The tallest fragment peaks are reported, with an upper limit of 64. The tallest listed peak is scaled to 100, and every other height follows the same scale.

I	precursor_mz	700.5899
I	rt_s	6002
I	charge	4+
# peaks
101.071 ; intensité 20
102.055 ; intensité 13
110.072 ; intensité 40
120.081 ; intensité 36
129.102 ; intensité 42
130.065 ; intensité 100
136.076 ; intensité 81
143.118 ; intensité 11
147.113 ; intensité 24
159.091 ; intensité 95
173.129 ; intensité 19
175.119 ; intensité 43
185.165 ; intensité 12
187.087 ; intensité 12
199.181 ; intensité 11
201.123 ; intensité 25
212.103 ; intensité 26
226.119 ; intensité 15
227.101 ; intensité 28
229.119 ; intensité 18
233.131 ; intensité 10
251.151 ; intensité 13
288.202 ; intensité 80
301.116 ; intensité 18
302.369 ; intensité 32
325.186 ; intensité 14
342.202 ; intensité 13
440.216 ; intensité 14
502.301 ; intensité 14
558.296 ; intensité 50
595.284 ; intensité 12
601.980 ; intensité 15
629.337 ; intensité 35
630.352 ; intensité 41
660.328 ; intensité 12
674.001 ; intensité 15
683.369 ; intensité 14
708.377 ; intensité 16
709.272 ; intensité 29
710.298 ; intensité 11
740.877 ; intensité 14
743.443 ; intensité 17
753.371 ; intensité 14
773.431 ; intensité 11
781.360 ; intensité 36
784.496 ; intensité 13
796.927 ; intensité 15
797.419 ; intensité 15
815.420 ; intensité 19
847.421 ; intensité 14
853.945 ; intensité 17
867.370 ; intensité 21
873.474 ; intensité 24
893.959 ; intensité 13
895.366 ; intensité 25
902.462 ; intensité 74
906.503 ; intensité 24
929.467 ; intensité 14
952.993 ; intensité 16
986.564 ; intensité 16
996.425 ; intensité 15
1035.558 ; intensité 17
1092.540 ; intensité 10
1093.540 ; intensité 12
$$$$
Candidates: {"LHGDDNGWTPNLDSNKEYLQVDLR": "99%"}
Molecular formula: C121H183N35O42; Monoisotopic mass: 2798.3260 Da; Precursor mass error: +1.6 ppm; Matched intensity: 53%; From protein: Neuropilin-2 (Nrp2, O35375); Residues: 311-334; Neutral mass: 2798.330 Da; Order not shown by the fragments: L1-H2, G3-D4, D5-G7, L12-K16, V21-D22
Identified fragments: 175.12 = y1 +R, 288.20 = y2 +L, 502.30 = y4 +VD, 630.35 = y5 +Q, 743.44 = y6 +L, 906.50 = y7 +Y, 1035.56 = y8 +E, 796.93 = y13++, 853.95 = y14++ +N, 902.46 = y15++ +P, 601.98 = y15+++, 952.99 = y16++ +T, 251.15 = b2 +LH, 212.10 = b4++ +GD, 709.27 = b7 +DNG, 895.37 = b8 +W, 996.43 = b9 +T, 893.96 = y15-NH3++, 867.37 = a8, 201.12 = int(LD-CO), 229.12 = int(LD), 325.19 = int(PNL), 440.22 = int(PNLD), 101.07 = imm. Q, 102.06 = imm. E, 110.07 = imm. H, 136.08 = imm. Y, 159.09 = imm. W, 797.42 = y13++ 13C

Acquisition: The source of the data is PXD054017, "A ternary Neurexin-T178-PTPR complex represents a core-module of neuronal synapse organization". Species in the dataset: Mus musculus and Rattus norvegicus. Sample conditions: material: brain membrane fraction; treatment: none (input membranes); method: Q Exactive HF-X, HCD top25. The digestion used trypsin. Note that fragmentation was by HCD.